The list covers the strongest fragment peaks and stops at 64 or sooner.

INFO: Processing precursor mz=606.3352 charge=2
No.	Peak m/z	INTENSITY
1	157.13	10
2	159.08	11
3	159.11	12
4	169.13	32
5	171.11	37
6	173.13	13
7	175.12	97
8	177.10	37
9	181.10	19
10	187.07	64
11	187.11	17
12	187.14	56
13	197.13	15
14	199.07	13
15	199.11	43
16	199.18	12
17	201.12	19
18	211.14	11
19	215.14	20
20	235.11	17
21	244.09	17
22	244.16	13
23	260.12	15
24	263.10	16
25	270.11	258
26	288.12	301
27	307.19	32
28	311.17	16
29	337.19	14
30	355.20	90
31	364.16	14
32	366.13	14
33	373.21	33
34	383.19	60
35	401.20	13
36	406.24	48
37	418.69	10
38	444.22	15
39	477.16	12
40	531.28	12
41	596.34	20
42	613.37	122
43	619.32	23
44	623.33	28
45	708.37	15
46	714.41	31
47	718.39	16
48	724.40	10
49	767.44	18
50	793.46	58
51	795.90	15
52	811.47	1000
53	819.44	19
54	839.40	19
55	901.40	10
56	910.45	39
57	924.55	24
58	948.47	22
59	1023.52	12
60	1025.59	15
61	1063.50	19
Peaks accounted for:
a2 159.08
int. PT-CO 171.11
y1 175.12
int. PT-H2O 181.10
b2 187.07
int. TI-CO 187.14
int. TI-H2O 197.13
int. PT 199.11
int. IP 211.14
int. TI 215.14
a3 260.12
b3-H2O 270.11
b3 288.12
y5++ 307.19
a4 373.21
b4-H2O 383.19
b4 401.20
y7++ 406.24
y5-NH3 596.34
y5 613.37
y6 714.41
y7-H2O 793.46
y7 811.47
y8 924.55
y9 1025.59
Plausible peptides:
  ADTIPTPLLDR, probability 99%
Modified residues: none
Bond coverage: 6 of 10
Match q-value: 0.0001
Protein: Lon protease (lon, O66605)
Position in protein: 489-499

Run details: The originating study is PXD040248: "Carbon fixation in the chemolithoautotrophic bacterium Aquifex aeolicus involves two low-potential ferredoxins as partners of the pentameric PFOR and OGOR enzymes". This sample is of Aquifex aeolicus origin. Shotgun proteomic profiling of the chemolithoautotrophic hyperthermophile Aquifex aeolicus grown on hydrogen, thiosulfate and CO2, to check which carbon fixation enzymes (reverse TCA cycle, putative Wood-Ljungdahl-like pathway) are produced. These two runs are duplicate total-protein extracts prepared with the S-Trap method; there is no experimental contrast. Recorded for this sample: strain: VF5; material: cells; medium: SME mineral medium with thiosulfate under H2/CO2; time: late exponential phase; extract: total protein extract (5% SDS), S-Trap digestion. Proteolysis: trypsin. Precursors were fragmented using HCD; instrument: Q Exactive.